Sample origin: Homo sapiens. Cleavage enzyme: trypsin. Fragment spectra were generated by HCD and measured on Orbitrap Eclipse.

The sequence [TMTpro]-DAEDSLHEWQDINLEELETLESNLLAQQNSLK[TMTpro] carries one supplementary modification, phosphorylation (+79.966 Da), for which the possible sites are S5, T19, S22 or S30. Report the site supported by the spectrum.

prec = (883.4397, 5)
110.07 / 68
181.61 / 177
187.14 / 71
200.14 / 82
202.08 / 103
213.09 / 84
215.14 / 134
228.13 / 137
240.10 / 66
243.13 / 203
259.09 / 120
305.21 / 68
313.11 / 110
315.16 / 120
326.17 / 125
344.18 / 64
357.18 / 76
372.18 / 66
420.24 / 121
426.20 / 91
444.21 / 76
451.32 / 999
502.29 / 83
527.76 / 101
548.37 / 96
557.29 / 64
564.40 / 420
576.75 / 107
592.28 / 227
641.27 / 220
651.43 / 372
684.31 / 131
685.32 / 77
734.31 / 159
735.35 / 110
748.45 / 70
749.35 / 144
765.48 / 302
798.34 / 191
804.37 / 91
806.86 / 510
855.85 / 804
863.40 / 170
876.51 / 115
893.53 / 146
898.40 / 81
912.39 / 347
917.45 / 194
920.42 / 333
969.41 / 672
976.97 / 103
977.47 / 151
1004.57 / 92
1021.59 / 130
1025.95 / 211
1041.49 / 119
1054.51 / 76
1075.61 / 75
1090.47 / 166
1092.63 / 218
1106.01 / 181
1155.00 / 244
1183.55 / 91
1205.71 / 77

Compatible with b11++ at 855.85, b12++ at 912.39 and b13++ at 969.41: S5. Not compatible: T19. Compatible with b11++ at 855.85, b12++ at 912.39 and b13++ at 969.41: S5. Not compatible: S22. Take y3 at 651.43, b11++ at 855.85 and b13++ at 969.41: this evidence fits S5 and not S30. Site assignment: S5 ([TMTpro]-DAEDS[Phospho]LHEWQDINLEELETLESNLLAQQNSLK[TMTpro]).

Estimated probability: 0.99
Peak annotations: {"imm(H)": 110.07, "TL-CO internal": 187.14, "IN-CO internal": 200.14, "SN internal": 202.08, "TL internal": 215.14, "IN internal": 228.13, "LE internal": 243.13, "EE internal": 259.09, "intact tag": 305.21, "SNL internal": 315.16, "LET-H2O internal": 326.17, "LET internal": 344.18, "QDI internal": 357.18, "LEE internal": 372.18, "b1": 420.24, "LESN internal": 444.21, "y1": 451.32, "y6-H2O++": 502.29, "b7-H3PO4++": 527.76, "y2": 564.40, "b7++": 576.75, "b8-H3PO4++": 592.28, "b8++": 641.27, "y3": 651.43, "b9-H3PO4++": 685.32, "b9++": 734.31, "b4": 735.35, "y4-NH3": 748.45, "b10-H3PO4++": 749.35, "y4": 765.48, "b10++": 798.34, "b5-H3PO4": 804.37, "b11-H3PO4++": 806.86, "b11++": 855.85, "b12-H3PO4++": 863.40, "y5-NH3": 876.51, "y5": 893.53, "b12++": 912.39, "b6-H3PO4": 917.45, "b13-H3PO4++": 920.42, "b13++": 969.41, "b14-H3PO4++": 976.97, "b14-H3PO4++ iso1": 977.47, "y6-NH3": 1004.57, "y6": 1021.59, "b14++": 1025.95, "b15-H3PO4++": 1041.49, "b7-H3PO4": 1054.51, "y7-NH3": 1075.61, "b15++": 1090.47, "y7": 1092.63, "b16-H3PO4++": 1106.01, "b16++": 1155.00, "b8-H3PO4": 1183.55, "y8": 1205.71}